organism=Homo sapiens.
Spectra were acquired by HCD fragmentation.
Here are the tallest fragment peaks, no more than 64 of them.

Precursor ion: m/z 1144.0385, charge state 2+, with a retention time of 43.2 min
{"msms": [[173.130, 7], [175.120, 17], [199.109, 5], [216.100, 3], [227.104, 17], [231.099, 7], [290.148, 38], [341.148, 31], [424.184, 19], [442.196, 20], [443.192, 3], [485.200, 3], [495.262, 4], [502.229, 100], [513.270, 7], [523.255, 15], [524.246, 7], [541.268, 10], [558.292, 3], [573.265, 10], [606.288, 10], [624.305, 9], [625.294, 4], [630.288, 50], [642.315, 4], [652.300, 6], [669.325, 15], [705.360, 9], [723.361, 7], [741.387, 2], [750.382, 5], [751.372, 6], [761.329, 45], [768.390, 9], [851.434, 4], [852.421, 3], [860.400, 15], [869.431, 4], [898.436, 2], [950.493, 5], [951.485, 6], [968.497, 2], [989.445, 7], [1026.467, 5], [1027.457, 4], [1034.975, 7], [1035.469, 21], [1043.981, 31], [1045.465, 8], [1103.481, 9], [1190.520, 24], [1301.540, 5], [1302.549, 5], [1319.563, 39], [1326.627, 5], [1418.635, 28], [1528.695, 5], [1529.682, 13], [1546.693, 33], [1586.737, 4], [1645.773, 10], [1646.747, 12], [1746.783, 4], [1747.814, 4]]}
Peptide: SLPENTVQVESNEVMGAPDDR 99%
Mods: none | Bonds covered: 16 of 20 | Taxon: Homo sapiens | Order taken from the database: S1-L2, P3-N5, P18-D19
Labelled peaks: y4 502.229; y6 630.288; y7 761.329; y12 1319.563; y2 290.148; y14 1546.693; int PEN 341.148; y19^2 1043.981; y13 1418.635; y11 1190.520; y19-NH3^2 1035.469; int PENT 442.196; int PE 227.104; y1 175.120; b5-H2O 523.255; y8 860.400; int PENTVQ 669.325; y15 1645.773; b5 541.268; y5 573.265; b6-H2O 624.305; y10 1103.481; y9 989.445; a2 173.130; a5 513.270; y19-H2O^2 1034.975; b9-NH3 951.485; y14-H2O 1528.695; b9-H2O 950.493; y12-NH3 1302.549; y12-H2O 1301.540; int PE-CO 199.109; b8-H2O 851.434; b6-NH3 625.294; b6 642.315; int NT 216.100; b8-NH3 852.421; y4-NH3 485.200; b7 741.387